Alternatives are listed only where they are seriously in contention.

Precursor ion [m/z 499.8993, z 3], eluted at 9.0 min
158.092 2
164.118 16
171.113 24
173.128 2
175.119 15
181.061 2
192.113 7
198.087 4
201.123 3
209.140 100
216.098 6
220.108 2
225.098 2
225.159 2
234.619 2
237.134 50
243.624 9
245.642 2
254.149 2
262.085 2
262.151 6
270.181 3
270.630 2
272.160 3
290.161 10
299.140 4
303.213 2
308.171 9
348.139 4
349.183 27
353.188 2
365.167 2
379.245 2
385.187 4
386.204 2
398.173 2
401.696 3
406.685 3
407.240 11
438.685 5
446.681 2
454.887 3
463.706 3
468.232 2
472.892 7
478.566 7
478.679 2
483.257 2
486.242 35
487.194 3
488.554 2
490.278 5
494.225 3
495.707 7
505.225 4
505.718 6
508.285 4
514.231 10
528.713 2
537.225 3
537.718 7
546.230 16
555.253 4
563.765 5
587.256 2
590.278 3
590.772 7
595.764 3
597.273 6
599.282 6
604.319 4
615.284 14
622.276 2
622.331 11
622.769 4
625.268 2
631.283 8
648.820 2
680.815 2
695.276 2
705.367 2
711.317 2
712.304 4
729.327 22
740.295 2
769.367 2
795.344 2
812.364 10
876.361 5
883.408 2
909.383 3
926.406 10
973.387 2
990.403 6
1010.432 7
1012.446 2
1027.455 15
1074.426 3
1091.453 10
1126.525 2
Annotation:
mz,ion
158.092,y1-NH3
171.113,internal VA
173.128,internal VT-CO
175.119,y1
198.087,internal TN-H2O
201.123,internal VT
209.140,a2
216.098,internal TN
225.098,internal HS
234.619,y4-H2O(2+)
237.134,b2
243.624,y4(2+)
245.642,b5-H2O(2+)
254.149,internal AVT-H2O
262.085,internal NM[Oxidation]
262.151,y2
270.181,internal VAV
272.160,internal AVT
290.161,b3-H2O
299.140,y5-H2O(2+)
308.171,b3
349.183,y3
365.167,y6(2+)
379.245,a4
385.187,b7(2+)
386.204,internal AVTN
406.685,y7-CH4SO(2+)
407.240,b4
438.685,y7(2+)
463.706,y8-CH4SO(2+)
468.232,y4-H2O
478.566,parent-CH4SO(3+)
486.242,y4
487.194,y8-NH3(2+)
490.278,b5-H2O
494.225,parent-NH3(3+)
495.707,y8(2+)
508.285,b5
514.231,y9-CH4SO(2+)
537.225,y9-H2O(2+)
537.718,y9-NH3(2+)
546.230,y9(2+)
563.765,y10-CH4SO(2+)
587.256,y10-NH3(2+)
595.764,y10(2+)
597.273,y5-H2O
599.282,y11-CH4SO(2+)
604.319,b6-H2O
615.284,y5
622.276,y11-H2O(2+)
622.331,b6
622.769,y11-NH3(2+)
631.283,y11(2+)
648.820,y12-CH4SO(2+)
680.815,y12(2+)
705.367,b7-CH4SO
711.317,y6-H2O
712.304,y6-NH3
729.327,y6
769.367,b7
812.364,y7-CH4SO
876.361,y7
883.408,b8
926.406,y8-CH4SO
973.387,y8-NH3
990.403,y8
1012.446,b9
1027.455,y9-CH4SO
1074.426,y9-NH3
1091.453,y9
1126.525,y10-CH4SO
Best candidate: HVAVTNM[Oxidation]NEHSSR, 99%
Precursor error: -2.0 ppm
Cleavages seen: 12 of 12
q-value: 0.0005

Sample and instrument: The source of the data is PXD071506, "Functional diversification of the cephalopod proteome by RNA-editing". Species listed for the study: Homo sapiens and Doryteuthis pealeii. Digestion of the proteins employed trypsin. Instrument and fragmentation method: Orbitrap Exploris 480, HCD.